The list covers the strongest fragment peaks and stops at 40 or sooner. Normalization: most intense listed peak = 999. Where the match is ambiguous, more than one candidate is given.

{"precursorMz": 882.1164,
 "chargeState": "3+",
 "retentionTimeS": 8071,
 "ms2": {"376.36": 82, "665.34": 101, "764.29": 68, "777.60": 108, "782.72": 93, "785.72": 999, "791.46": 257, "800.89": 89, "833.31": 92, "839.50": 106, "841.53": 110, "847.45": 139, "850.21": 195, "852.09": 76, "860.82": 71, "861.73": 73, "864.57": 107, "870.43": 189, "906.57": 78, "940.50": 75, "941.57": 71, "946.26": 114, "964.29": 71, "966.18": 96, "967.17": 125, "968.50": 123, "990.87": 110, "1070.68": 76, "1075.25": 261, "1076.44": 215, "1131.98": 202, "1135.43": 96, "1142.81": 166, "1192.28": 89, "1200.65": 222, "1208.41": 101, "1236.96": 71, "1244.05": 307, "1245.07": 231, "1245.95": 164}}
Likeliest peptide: (tmt)-MTANSVLEPGNSEVSLVC(cam)EK(tmt) with a sodium ion in place of a proton (+21.982 Da) (unlocalised) [0.40]
Precursor neutral mass: 2643.327 Da
Explained peaks: 665.34 [y3], 764.29 [y4], 964.29 [y6], 785.72 [y12^2], 850.21 [y13^2], 906.57 [y14^2], 1142.81 [y19^2], 833.31 [b6], 946.26 [b7], 1075.25 [b8], 791.46 [b13^2], 1070.68 [b18^2], 1135.43 [b19^2], 1076.44 [b8 isotope]

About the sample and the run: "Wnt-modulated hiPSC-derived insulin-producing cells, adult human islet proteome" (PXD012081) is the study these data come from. The origin of the sample is Homo sapiens. Experimental condition: run type: fraction series; material: hiPSC-derived pancreatic endocrine cells and adult pancreatic islets (mixed in TMT pool); extract: basic pH reversed-phase peptide fraction. The proteins underwent trypsin digestion. Instrument used: Orbitrap Fusion. Fragmentation used: CID. Fragment m/z values are accurate only to about 0.5.